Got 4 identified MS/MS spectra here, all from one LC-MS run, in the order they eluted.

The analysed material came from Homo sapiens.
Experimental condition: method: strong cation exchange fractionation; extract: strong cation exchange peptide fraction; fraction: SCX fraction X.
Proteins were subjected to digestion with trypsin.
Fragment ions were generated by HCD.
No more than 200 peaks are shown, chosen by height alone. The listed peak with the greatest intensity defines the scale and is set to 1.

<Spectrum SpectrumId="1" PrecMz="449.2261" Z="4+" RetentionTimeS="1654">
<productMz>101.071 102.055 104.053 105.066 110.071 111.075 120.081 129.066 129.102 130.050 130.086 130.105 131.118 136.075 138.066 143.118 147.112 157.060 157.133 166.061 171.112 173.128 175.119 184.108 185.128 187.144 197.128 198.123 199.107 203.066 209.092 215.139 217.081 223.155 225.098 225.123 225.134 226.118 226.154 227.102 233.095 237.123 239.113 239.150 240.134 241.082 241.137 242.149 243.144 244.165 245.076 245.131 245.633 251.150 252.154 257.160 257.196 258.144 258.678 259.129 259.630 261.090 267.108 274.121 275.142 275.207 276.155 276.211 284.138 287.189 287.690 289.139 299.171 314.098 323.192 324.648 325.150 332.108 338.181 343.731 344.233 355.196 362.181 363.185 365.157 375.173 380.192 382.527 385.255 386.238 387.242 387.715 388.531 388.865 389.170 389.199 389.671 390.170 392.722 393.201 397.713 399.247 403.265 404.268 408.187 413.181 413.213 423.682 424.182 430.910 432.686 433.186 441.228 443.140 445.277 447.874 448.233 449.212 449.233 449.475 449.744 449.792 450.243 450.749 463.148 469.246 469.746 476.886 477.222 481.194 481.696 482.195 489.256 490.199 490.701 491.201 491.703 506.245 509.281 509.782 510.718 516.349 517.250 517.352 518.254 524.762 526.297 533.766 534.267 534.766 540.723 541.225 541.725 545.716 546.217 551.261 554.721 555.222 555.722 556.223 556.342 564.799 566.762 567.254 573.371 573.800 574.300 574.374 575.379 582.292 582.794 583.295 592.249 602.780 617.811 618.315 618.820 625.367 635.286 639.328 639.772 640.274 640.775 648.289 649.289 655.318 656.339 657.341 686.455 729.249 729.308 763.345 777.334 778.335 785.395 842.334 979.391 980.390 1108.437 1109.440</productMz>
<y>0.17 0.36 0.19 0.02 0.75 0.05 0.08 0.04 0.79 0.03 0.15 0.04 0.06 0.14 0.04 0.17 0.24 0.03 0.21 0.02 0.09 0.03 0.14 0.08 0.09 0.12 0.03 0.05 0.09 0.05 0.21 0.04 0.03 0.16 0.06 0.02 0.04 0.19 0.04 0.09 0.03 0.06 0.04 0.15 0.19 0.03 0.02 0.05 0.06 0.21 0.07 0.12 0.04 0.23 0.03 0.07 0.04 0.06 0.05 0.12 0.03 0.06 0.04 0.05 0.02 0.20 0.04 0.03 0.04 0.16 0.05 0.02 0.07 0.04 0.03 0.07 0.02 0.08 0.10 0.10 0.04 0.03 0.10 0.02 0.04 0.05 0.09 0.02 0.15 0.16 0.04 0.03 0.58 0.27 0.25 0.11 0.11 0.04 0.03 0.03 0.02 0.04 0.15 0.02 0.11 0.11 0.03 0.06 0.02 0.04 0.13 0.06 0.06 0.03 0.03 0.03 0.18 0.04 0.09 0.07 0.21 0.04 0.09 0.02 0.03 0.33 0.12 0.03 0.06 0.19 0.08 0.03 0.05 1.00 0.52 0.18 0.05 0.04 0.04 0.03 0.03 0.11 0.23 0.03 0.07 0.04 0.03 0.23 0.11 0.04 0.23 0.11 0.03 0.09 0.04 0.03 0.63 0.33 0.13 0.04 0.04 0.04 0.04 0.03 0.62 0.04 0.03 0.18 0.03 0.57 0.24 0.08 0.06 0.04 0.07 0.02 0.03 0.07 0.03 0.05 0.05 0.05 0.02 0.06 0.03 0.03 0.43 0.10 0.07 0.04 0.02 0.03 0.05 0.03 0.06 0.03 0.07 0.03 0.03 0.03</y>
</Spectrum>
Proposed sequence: HIEHMESDELGLQKK
Confidence: confident, 99%
Matched intensity: 56%
Identified fragments: {"147.112": "y1", "275.207": "y2", "403.265": "y3", "516.349": "y4", "258.678": "y4++", "573.371": "y5", "287.189": "y5++", "686.455": "y6", "343.731": "y6++", "509.281": "y9++", "573.800": "y10++", "639.328": "y11++", "251.150": "b2", "380.192": "b3", "517.250": "b4", "259.129": "b4++", "648.289": "b5", "324.648": "b5++", "777.334": "b6", "389.170": "b6++", "432.686": "b7++", "979.391": "b8", "490.199": "b8++", "1108.437": "b9", "554.721": "b9++", "639.772": "b11++", "129.102": "y1-H2O", "130.086": "y1-NH3", "257.196": "y2-H2O", "385.255": "y3-H2O", "386.238": "y3-NH3", "556.342": "y5-NH3", "399.247": "y7-H2O++", "564.799": "y10-H2O++", "362.181": "b3-H2O", "423.682": "b7-H2O++", "481.194": "b8-H2O++", "545.716": "b9-H2O++", "223.155": "a2", "489.256": "a4", "143.118": "internal-LG-CO", "171.112": "internal-LG", "203.066": "internal-SD", "217.081": "internal-ES", "233.095": "internal-ME-CO", "239.113": "internal-EH-CO", "242.149": "internal-LQ", "245.076": "internal-DE", "257.160": "internal-QK", "261.090": "internal-ME", "267.108": "internal-EH", "299.171": "internal-GLQ", "314.098": "internal-ESD-H2O", "332.108": "internal-ESD", "463.148": "internal-MESD", "101.071": "Q immonium", "102.055": "E immonium", "104.053": "M immonium", "110.071": "H immonium", "111.075": "H immonium M+1", "130.105": "y1-H2O M+1", "252.154": "b2 M+1", "259.630": "b4++ M+1", "276.211": "y2 M+1", "287.690": "y5++ M+1", "325.150": "b5++ M+1", "344.233": "y6++ M+1", "363.185": "b3-H2O M+1", "387.242": "y3-NH3 M+1", "389.671": "b6++ M+1", "390.170": "b6++ M+2", "404.268": "y3 M+1", "424.182": "b7-H2O++ M+1", "433.186": "b7++ M+1", "481.696": "b8-H2O++ M+1", "482.195": "b8-H2O++ M+2", "490.701": "b8++ M+1", "491.201": "b8++ M+2", "491.703": "b8++ M+3", "509.782": "y9++ M+1", "517.352": "y4 M+1", "518.254": "b4 M+1", "546.217": "b9-H2O++ M+1", "555.222": "b9++ M+1", "555.722": "b9++ M+2", "556.223": "b9++ M+3", "574.300": "y10++ M+1", "574.374": "y5 M+1", "575.379": "y5 M+2", "640.274": "b11++ M+1", "640.775": "b11++ M+2", "649.289": "b5 M+1", "778.335": "b6 M+1", "980.390": "b8 M+1", "1109.440": "b9 M+1"}

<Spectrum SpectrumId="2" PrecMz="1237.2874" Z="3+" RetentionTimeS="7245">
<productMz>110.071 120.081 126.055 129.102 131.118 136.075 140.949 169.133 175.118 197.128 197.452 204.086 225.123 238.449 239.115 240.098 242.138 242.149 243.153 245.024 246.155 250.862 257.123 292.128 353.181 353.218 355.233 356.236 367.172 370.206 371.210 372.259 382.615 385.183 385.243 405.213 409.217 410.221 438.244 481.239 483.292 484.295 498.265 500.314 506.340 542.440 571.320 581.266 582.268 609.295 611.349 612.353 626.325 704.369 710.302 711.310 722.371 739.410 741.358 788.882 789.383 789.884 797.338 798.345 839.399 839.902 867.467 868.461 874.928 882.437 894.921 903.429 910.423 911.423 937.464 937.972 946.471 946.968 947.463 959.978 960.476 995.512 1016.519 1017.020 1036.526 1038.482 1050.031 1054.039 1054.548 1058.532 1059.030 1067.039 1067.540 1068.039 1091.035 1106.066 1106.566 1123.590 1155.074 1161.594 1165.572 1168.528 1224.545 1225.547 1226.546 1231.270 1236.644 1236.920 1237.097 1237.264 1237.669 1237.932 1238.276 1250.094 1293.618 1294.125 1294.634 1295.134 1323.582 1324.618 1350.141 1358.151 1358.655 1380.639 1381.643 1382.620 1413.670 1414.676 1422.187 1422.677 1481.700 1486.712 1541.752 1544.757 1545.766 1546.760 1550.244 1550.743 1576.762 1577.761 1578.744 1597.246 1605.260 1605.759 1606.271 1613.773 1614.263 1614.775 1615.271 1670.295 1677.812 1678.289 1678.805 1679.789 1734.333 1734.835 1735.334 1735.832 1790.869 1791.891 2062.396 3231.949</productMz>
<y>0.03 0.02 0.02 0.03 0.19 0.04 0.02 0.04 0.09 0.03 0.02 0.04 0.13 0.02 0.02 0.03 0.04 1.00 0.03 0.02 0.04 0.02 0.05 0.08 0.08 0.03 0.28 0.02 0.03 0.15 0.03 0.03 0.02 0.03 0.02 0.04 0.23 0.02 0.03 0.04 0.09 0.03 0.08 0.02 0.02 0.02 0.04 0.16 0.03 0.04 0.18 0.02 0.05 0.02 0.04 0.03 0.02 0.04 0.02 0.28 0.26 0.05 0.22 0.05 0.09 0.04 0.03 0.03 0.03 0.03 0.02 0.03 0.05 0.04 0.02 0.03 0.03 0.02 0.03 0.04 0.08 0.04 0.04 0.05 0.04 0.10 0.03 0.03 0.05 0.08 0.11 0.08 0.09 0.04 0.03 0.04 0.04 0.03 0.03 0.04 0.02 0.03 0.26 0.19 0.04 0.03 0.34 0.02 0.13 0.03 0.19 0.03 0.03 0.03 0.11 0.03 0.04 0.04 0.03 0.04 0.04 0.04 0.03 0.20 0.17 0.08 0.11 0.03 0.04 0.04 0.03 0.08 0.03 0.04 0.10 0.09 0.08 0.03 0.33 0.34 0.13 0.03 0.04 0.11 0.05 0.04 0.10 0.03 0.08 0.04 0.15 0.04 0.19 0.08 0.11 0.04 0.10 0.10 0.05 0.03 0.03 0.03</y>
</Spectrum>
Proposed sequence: IQLQQQQQQSC[Carbamidomethyl]QHLGLLTPVGVGEQLSEGDYAR via the M+1 peak
Confidence: probable, 90%
Matched intensity: 69%
Identified fragments: {"175.118": "y1", "246.155": "y2", "409.217": "y3", "581.266": "y5", "710.302": "y6", "797.338": "y7", "910.423": "y8", "1038.482": "y9", "1224.545": "y11", "1380.639": "y13", "1576.762": "y15", "788.882": "y15++", "1677.812": "y16", "839.399": "y16++", "1790.869": "y17", "1106.066": "y21++", "1250.094": "y23++", "1293.618": "y24++", "1613.773": "y29++", "1734.333": "y31++", "242.149": "b2", "355.233": "b3", "483.292": "b4", "611.349": "b5", "739.410": "b6", "867.467": "b7", "995.512": "b8", "1123.590": "b9", "874.928": "b14++", "903.429": "b15++", "959.978": "b16++", "1016.519": "b17++", "1067.039": "b18++", "1161.594": "y22-NH3++", "1605.260": "y29-NH3++", "225.123": "b2-NH3", "722.371": "b6-NH3", "894.921": "b15-NH3++", "1058.532": "b18-NH3++", "1231.270": "p-NH3+++", "169.133": "internal-PV-CO", "197.128": "internal-PV", "257.123": "internal-QQ", "353.218": "internal-PVGV", "370.206": "internal-QLQ", "385.183": "internal-QQQ", "385.243": "internal-GLLT", "498.265": "internal-QLQQ", "110.071": "H immonium", "136.075": "Y immonium", "243.153": "b2 M+1", "356.236": "b3 M+1", "371.210": "internal-QLQ M+1", "410.221": "y3 M+1", "484.295": "b4 M+1", "582.268": "y5 M+1", "612.353": "b5 M+1", "711.310": "y6 M+1", "789.383": "y15++ M+1", "789.884": "y15++ M+2", "798.345": "y7 M+1", "839.902": "y16++ M+1", "911.423": "y8 M+1", "960.476": "b16++ M+1", "1017.020": "b17++ M+1", "1059.030": "b18-NH3++ M+1", "1067.540": "b18++ M+1", "1068.039": "b18++ M+2", "1106.566": "y21++ M+1", "1225.547": "y11 M+1", "1226.546": "y11 M+2", "1294.125": "y24++ M+1", "1294.634": "y24++ M+2", "1295.134": "y24++ M+3", "1381.643": "y13 M+1", "1577.761": "y15 M+1", "1605.759": "y29-NH3++ M+1", "1606.271": "y29-NH3++ M+2", "1614.263": "y29++ M+1", "1614.775": "y29++ M+2", "1615.271": "y29++ M+3", "1678.805": "y16 M+1", "1734.835": "y31++ M+1", "1735.334": "y31++ M+2", "1735.832": "y31++ M+3"}

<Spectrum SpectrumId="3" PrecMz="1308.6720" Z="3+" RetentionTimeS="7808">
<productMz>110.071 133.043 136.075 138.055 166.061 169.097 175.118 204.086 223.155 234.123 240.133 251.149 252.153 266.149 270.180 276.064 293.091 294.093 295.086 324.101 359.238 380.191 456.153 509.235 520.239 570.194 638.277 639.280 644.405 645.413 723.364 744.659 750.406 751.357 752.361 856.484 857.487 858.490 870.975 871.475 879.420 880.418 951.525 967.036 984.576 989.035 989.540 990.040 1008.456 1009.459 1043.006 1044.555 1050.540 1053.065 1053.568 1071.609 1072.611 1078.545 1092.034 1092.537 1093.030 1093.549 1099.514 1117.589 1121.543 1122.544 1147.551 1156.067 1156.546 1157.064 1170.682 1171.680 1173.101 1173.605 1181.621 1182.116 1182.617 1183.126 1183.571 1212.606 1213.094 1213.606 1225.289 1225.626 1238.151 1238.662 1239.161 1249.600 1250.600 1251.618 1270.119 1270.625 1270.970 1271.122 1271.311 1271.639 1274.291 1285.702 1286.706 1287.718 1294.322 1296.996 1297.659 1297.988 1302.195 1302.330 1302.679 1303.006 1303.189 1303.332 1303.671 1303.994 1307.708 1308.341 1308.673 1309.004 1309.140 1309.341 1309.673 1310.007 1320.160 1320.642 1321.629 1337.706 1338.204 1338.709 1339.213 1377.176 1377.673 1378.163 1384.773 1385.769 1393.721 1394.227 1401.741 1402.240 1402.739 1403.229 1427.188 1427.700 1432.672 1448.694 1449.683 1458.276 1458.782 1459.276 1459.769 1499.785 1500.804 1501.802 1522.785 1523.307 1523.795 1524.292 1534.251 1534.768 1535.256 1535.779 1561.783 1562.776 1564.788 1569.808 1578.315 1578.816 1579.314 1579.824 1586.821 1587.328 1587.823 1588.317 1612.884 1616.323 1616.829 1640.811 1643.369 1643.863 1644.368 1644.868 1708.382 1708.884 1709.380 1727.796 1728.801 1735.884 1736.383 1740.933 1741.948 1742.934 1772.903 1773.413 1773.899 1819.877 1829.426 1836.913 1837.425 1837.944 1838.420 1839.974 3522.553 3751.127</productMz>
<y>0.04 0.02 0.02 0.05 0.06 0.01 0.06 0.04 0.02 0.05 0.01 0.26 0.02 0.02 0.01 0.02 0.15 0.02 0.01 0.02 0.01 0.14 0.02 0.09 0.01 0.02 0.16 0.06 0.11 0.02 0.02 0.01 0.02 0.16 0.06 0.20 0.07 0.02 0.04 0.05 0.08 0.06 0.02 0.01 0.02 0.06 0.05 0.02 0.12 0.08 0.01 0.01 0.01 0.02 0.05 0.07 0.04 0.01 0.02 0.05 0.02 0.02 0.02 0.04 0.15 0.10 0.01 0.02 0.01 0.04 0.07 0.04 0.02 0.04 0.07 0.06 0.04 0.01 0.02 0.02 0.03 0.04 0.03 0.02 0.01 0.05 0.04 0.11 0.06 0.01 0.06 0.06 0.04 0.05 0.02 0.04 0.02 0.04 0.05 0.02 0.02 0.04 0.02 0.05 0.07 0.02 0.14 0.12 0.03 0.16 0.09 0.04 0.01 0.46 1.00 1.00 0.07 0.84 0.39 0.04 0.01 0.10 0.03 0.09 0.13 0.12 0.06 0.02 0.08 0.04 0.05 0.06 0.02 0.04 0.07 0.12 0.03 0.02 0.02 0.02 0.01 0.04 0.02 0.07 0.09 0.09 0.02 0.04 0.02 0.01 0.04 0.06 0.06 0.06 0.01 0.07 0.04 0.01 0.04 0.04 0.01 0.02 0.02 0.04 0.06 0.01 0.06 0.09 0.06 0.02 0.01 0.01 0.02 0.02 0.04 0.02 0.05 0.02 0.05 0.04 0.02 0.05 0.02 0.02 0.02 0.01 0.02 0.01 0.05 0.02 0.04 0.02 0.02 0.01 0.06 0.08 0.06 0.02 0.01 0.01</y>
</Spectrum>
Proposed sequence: LHEEEIQELQAQIQEQHVQIDVDVSKPDLTAALR via the M+1 peak
Confidence: probable, 90%
Matched intensity: 77%
Identified fragments: {"175.118": "y1", "359.238": "y3", "644.405": "y6", "856.484": "y8", "984.576": "y9", "1071.609": "y10", "1170.682": "y11", "1285.702": "y12", "1384.773": "y13", "1499.785": "y14", "750.406": "y14++", "1612.884": "y15", "1740.933": "y16", "870.975": "y16++", "989.035": "y18++", "1053.065": "y19++", "1117.589": "y20++", "1181.621": "y21++", "1238.151": "y22++", "1302.195": "y23++", "1337.706": "y24++", "1401.741": "y25++", "1458.276": "y26++", "1522.785": "y27++", "1586.821": "y28++", "1643.369": "y29++", "1836.913": "y32++", "251.149": "b2", "380.191": "b3", "509.235": "b4", "638.277": "b5", "751.357": "b6", "879.420": "b7", "1008.456": "b8", "1121.543": "b9", "1249.600": "b10", "1320.642": "b11", "1448.694": "b12", "1561.783": "b13", "1092.034": "b18++", "1156.067": "b19++", "1212.606": "b20++", "1270.119": "b21++", "1377.176": "b23++", "1534.251": "b26++", "1044.555": "y19-NH3++", "1173.101": "y21-NH3++", "1578.315": "y28-NH3++", "1147.551": "b19-NH3++", "223.155": "a2", "723.364": "a6", "1093.549": "a9", "1302.330": "p-H2O+++", "1302.679": "p-NH3+++", "1308.341": "p+++", "110.071": "H immonium", "252.153": "b2 M+1", "639.280": "b5 M+1", "645.413": "y6 M+1", "752.361": "b6 M+1", "857.487": "y8 M+1", "858.490": "y8 M+2", "871.475": "y16++ M+1", "880.418": "b7 M+1", "989.540": "y18++ M+1", "990.040": "y18++ M+2", "1009.459": "b8 M+1", "1053.568": "y19++ M+1", "1072.611": "y10 M+1", "1092.537": "b18++ M+1", "1093.030": "b18++ M+2", "1122.544": "b9 M+1", "1171.680": "y11 M+1", "1173.605": "y21-NH3++ M+1", "1182.116": "y21++ M+1", "1182.617": "y21++ M+2", "1183.126": "y21++ M+3", "1238.662": "y22++ M+1", "1239.161": "y22++ M+2", "1250.600": "b10 M+1", "1270.625": "b21++ M+1", "1271.122": "b21++ M+2", "1286.706": "y12 M+1", "1287.718": "y12 M+2", "1303.006": "p-NH3+++ M+1", "1303.332": "p-NH3+++ M+2", "1303.671": "p-NH3+++ M+3", "1308.673": "p+++ M+1", "1309.004": "p+++ M+2", "1309.341": "p+++ M+3", "1338.204": "y24++ M+1", "1338.709": "y24++ M+2", "1339.213": "y24++ M+3", "1377.673": "b23++ M+1", "1378.163": "b23++ M+2", "1385.769": "y13 M+1", "1402.240": "y25++ M+1", "1402.739": "y25++ M+2", "1403.229": "y25++ M+3", "1458.782": "y26++ M+1", "1459.276": "y26++ M+2", "1459.769": "y26++ M+3", "1562.776": "b13 M+1", "1578.816": "y28-NH3++ M+1", "1579.314": "y28-NH3++ M+2", "1579.824": "y28-NH3++ M+3", "1587.328": "y28++ M+1", "1587.823": "y28++ M+2", "1588.317": "y28++ M+3", "1643.863": "y29++ M+1", "1644.368": "y29++ M+2", "1644.868": "y29++ M+3", "1741.948": "y16 M+1", "1837.425": "y32++ M+1"}

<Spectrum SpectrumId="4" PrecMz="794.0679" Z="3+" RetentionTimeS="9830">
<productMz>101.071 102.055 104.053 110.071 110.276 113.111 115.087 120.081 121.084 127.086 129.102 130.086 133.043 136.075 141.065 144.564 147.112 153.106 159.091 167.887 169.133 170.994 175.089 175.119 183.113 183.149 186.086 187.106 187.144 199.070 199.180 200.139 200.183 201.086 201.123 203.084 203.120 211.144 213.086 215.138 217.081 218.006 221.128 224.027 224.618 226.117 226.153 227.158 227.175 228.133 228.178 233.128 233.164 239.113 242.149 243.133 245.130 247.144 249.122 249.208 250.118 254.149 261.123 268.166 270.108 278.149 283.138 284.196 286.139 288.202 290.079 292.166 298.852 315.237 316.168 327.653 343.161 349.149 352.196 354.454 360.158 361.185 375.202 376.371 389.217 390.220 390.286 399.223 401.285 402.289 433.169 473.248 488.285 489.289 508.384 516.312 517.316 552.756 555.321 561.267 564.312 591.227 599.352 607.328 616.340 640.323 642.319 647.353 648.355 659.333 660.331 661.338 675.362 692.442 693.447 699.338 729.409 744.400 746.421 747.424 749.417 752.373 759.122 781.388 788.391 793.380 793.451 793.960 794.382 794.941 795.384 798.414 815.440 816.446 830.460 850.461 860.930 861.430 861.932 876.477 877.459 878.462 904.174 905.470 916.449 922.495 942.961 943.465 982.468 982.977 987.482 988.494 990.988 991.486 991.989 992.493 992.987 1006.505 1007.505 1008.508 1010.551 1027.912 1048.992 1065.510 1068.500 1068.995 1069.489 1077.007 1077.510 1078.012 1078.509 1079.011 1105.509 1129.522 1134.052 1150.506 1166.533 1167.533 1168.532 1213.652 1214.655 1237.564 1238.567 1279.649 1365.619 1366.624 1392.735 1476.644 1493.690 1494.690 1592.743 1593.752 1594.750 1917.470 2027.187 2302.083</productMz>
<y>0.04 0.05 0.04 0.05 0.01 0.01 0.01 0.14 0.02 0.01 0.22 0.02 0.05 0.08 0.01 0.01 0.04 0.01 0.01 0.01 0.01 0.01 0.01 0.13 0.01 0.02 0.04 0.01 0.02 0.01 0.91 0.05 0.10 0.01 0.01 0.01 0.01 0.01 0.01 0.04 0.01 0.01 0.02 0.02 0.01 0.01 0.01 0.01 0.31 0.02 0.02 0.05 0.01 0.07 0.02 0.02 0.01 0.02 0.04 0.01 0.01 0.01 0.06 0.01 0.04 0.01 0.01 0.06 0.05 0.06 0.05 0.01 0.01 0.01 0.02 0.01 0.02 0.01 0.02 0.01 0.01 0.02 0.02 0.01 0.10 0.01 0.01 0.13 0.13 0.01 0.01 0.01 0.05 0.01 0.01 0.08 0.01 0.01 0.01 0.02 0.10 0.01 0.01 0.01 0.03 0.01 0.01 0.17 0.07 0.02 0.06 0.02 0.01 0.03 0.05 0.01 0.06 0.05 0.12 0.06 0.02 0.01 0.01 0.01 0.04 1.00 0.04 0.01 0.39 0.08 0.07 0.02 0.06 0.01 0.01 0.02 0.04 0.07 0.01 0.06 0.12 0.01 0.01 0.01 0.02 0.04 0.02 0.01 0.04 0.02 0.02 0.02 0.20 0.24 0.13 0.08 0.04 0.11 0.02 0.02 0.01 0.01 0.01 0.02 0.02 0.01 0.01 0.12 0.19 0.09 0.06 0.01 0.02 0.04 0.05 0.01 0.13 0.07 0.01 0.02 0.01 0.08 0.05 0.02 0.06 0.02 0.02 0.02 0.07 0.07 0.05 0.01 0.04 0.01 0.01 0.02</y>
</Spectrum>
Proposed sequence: IIGDPYKVQQAC[Carbamidomethyl]EMVMDILR via the M+1 peak
Confidence: probable, 90%
Matched intensity: 59%
Identified fragments: {"175.119": "y1", "288.202": "y2", "401.285": "y3", "516.312": "y4", "647.353": "y5", "746.421": "y6", "877.459": "y7", "1006.505": "y8", "1166.533": "y9", "1237.564": "y10", "1365.619": "y11", "1493.690": "y12", "1592.743": "y13", "860.930": "y14++", "990.988": "y16++", "699.338": "y17+++", "1077.007": "y18++", "227.175": "b2", "284.196": "b3", "399.223": "b4", "659.333": "b6", "1213.652": "b11", "607.328": "b11++", "988.494": "y8-H2O", "1476.644": "y12-NH3", "982.468": "y16-NH3++", "1068.500": "y18-NH3++", "199.180": "a2", "200.139": "internal-VQ-CO", "213.086": "internal-DP", "228.133": "internal-VQ", "233.128": "internal-PY-CO", "261.123": "internal-PY", "270.108": "internal-GDP", "286.139": "internal-IGD", "290.079": "internal-C[Carbamidomethyl]E", "292.166": "internal-YK", "360.158": "internal-EMV", "389.217": "internal-PYK", "433.169": "internal-GDPY", "488.285": "internal-PYKV", "616.340": "internal-PYKVQ", "744.400": "internal-PYKVQQ", "101.071": "Q immonium", "102.055": "E immonium", "104.053": "M immonium", "133.043": "C(cam) immonium", "136.075": "Y immonium", "200.183": "a2 M+1", "228.178": "b2 M+1", "390.220": "internal-PYK M+1", "402.289": "y3 M+1", "489.289": "internal-PYKV M+1", "517.316": "y4 M+1", "648.355": "y5 M+1", "660.331": "b6 M+1", "661.338": "b6 M+2", "747.424": "y6 M+1", "861.430": "y14++ M+1", "861.932": "y14++ M+2", "878.462": "y7 M+1", "982.977": "y16-NH3++ M+1", "991.486": "y16++ M+1", "991.989": "y16++ M+2", "992.493": "y16++ M+3", "1007.505": "y8 M+1", "1008.508": "y8 M+2", "1068.995": "y18-NH3++ M+1", "1069.489": "y18-NH3++ M+2", "1077.510": "y18++ M+1", "1078.012": "y18++ M+2", "1078.509": "y18++ M+3", "1167.533": "y9 M+1", "1168.532": "y9 M+2", "1214.655": "b11 M+1", "1238.567": "y10 M+1", "1366.624": "y11 M+1", "1494.690": "y12 M+1", "1593.752": "y13 M+1"}